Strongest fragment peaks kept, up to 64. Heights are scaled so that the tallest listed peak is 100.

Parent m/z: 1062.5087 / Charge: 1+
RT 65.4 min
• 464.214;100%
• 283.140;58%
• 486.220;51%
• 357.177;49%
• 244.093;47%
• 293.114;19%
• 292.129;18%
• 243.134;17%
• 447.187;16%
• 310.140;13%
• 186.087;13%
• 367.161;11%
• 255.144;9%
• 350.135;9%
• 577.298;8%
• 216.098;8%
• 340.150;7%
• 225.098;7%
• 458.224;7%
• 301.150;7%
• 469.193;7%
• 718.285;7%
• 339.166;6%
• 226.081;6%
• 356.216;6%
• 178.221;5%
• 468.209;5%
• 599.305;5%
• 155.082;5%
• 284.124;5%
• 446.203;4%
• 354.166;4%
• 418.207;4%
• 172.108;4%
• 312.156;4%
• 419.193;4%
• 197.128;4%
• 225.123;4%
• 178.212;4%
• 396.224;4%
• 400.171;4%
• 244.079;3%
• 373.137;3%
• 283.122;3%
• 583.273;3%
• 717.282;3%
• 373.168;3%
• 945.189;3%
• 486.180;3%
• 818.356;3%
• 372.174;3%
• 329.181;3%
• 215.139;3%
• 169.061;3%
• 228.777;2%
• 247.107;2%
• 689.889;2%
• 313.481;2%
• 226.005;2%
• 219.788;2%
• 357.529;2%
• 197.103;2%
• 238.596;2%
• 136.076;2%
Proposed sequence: NELEIPGQY (0.99)
Modifications: none
Molecular formula: C47H71N11O17
Monoisotopic mass: 1061.5029 Da
Precursor mass error: -1.4 ppm
Explained intensity: 74%
Bonds covered: 6 of 8
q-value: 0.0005
Protein's organism: Homo sapiens
Neutral mass: 1061.501 Da
Residues the ladder does not order: N1-E2, Q8-Y9
Labelled peaks: y2+ at 310.140, y3+ at 367.161, y4+ at 464.214, y5+ at 577.298, b2+ at 244.093, b3+ at 357.177, b4+ at 486.220, b5+ at 599.305, y2-H2O+ at 292.129, y4-H2O+ at 446.203, y4-NH3+ at 447.187, b4-H2O+ at 468.209, b4-NH3+ at 469.193, a2+ at 216.098, a3+ at 329.181, a4+ at 458.224, int. PG at 155.082, int. GQ at 186.087, int. EL-CO at 215.139, int. EL-H2O at 225.123, int. EL at 243.134, int. PGQ at 283.140, int. ELE-H2O at 354.166, int. LEI at 356.216, int. ELE at 372.174, int. IPGQ at 396.224, imm Y at 136.076

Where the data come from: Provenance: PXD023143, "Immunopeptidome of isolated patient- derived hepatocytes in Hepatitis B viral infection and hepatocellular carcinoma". Sample source (organism): Homo sapiens. These peptides were analyzed without prior protease digestion. Instrument = Orbitrap Fusion Lumos; fragmentation = HCD.